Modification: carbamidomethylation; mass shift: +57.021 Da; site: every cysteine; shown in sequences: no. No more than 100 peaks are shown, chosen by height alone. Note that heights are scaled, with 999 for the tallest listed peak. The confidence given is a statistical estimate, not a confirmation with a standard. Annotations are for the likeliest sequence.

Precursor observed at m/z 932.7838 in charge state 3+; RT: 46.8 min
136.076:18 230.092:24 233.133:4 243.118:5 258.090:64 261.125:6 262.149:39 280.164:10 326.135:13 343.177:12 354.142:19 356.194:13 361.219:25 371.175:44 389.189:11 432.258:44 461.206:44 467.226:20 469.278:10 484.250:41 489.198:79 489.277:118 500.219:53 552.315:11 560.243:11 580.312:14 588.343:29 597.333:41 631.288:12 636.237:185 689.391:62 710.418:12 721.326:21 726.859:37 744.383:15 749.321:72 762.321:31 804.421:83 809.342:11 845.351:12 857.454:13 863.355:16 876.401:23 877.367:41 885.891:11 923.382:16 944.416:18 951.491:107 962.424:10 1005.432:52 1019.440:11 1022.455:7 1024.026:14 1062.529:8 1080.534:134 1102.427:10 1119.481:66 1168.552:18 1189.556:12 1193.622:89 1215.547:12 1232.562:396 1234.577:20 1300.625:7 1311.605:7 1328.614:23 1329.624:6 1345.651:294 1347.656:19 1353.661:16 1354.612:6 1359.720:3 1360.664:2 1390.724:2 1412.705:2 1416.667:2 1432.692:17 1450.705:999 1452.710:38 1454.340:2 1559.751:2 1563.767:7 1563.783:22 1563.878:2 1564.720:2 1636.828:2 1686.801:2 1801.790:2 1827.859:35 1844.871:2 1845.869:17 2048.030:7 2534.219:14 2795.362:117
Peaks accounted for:
ion	m/z
y2+ +SR	262.149
y3+ +V	361.219
y4+ +A	432.258
y5+ +G	489.277
y6+ +V	588.343
y7+ +T	689.391
y8+ +D	804.421
y9+ +F	951.491
y10+ +E	1080.534
y11+ +I	1193.622
y12+ +C	1353.661
y13+ +P	1450.705
y14+ +I	1563.783
y18++	1024.026
b15+	1845.869
y10-H2O+	1062.529
y13-H2O+	1432.692
b3-NH3+	326.135
b4-NH3+	489.198
b15-H2O+	1827.859
PC internal	258.090
QNL internal	356.194
IPC internal	371.175
QNLI internal	469.278
IQQN internal	484.250
PCIE internal	500.219
immonium Y	136.076
Top hit: QVDYMIQQNLIPCIEFDTVGAVSR, 90%
Modified residues: only the fixed ones; Molecular formula: C122H194N32O39S2; Precursor error: -11.7 ppm; Bond coverage: 14 of 23; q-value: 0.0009; Neutral mass: 2795.330 Da; Order not fixed by the main ion series: Q1-I6, Q7-L10, S23-R24

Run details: Experimental condition: organism: Physcomitrella patens. The digesting enzyme was trypsin. For these measurements the instrument was TripleTOF 5600.